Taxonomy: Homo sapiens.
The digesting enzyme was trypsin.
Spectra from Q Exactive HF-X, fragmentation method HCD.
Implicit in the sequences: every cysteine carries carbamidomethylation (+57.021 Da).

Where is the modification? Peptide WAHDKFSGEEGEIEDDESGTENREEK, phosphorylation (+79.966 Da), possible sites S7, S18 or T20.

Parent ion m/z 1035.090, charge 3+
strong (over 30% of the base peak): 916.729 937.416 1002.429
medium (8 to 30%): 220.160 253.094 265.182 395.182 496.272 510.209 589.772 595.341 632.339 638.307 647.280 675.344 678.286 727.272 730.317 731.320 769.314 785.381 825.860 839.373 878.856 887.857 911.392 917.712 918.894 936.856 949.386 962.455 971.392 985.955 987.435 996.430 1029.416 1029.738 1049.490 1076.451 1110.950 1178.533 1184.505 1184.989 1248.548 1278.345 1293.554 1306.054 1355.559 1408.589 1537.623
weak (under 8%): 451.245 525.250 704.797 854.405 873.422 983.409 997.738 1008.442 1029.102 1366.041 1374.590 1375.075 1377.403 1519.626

Localized to S7: WAHDKFS(+79.97)GEEGEIEDDESGTENREEK. Putting the modification on S7 matches y(9) at 1049.490, y(12) at 1408.589 and y(13) at 1537.623; putting it on S18 does not. y(9) at 1049.490, y(12) at 1408.589 and y(13) at 1537.623 can be matched with the modification on S7, but not with it on T20.

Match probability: 98%
Annotation: precursor-H3PO4+++ at 1002.429, y(9) at 1049.490, y(13) at 1537.623, y(12) at 1408.589, y(8) at 962.455, b(3) at 395.182, precursor-NH3+++ at 1029.416, y(10) at 1178.533, b(4) at 510.209, y(21)-H3PO4++ at 1184.505, y(11)++ at 647.280, int. HD at 253.094, y(11) at 1293.554, b(12)-H3PO4++ at 678.286, y(14)++ at 825.860, y(24)+++ at 949.386, y(19)++ at 1076.451, y(23)-H3PO4++ at 1306.054, b(12)-H3PO4 at 1355.559, y(5) at 675.344, y(10)++ at 589.772, y(16)++ at 918.894, y(22)-H3PO4++ at 1248.548, y(20)-H3PO4++ at 1110.950, y(13)++ at 769.314, b(12)++ at 727.272, b(6) at 785.381, b(5) at 638.307, y(9)++ at 525.250, y(12)++ at 704.797, y(24)-H3PO4++ at 1374.590, b(7)-H3PO4 at 854.405, y(13)-H2O at 1519.626, precursor-H2O+++ at 1029.102, y(17)++ at 983.409